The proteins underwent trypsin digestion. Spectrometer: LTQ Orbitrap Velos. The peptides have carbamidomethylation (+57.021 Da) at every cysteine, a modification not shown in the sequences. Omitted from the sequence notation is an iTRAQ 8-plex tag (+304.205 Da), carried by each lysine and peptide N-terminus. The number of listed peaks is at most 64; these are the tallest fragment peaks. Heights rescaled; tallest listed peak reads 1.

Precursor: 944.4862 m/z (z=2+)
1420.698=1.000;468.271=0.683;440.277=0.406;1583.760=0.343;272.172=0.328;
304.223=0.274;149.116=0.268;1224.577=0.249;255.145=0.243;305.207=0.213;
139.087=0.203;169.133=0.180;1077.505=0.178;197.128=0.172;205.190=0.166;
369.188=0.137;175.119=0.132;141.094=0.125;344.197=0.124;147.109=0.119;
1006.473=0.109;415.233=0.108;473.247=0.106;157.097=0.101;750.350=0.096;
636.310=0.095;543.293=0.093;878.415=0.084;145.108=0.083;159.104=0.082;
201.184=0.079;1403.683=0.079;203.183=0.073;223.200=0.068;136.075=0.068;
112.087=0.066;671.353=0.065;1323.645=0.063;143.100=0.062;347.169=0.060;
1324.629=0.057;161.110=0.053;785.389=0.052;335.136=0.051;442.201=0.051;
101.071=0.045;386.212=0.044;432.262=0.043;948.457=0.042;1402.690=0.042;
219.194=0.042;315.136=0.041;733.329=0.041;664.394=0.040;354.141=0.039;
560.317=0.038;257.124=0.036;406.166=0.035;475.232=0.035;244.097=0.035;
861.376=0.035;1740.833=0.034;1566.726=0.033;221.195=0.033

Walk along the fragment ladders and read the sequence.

The neutral mass calculated from the precursor m/z 944.4862 and charge 2+ is 1886.958 Da.

Stepping through the y ions from the C-terminus, beginning from water plus a proton (19.018):
y1 175.119: +156.101 = R
y2 272.172: +97.053 = P
y3 386.212: +114.040 = N
y4 473.247: +87.035 = S
y5 636.310: +163.063 = Y
y6 750.350: +114.040 = N
y7 878.415: +128.065 = Q
y8 1006.473: +128.058 = Q
y9 1077.505: +71.032 = A
y10 1224.577: +147.072 = F
y11 1323.645: +99.068 = V
y12 1420.698: +97.053 = P
From the last y ion up to MH+: 467.27 = Y with the terminal +304.21

b ladder, read from the N-terminal end, beginning with a proton (1.007):
b1 468.271: +467.264 = Y with the terminal +304.21
b3 664.394: +196.123 = tentatively P + V, order unknown

The peptide that matches is YPVFAQQNYSNPR, with a calculated mass of 1886.958 Da.

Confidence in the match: high
Peaks accounted for:
101.071 imm Q
112.087 imm R-NH3
136.075 imm Y
169.133 PV-CO internal
175.119 y1
197.128 PV internal
255.145 y2-NH3
257.124 QQ internal
272.172 y2
344.197 PVF internal
347.169 FAQ internal
369.188 y3-NH3
386.212 y3
415.233 PVFA internal
440.277 a1
468.271 b1
473.247 y4
475.232 FAQQ internal
543.293 PVFAQ internal
636.310 y5
664.394 b3
671.353 PVFAQQ internal
733.329 y6-NH3
750.350 y6
861.376 y7-NH3
878.415 y7
1006.473 y8
1077.505 y9
1224.577 y10
1323.645 y11
1402.690 y12-H2O
1403.683 y12-NH3
1420.698 y12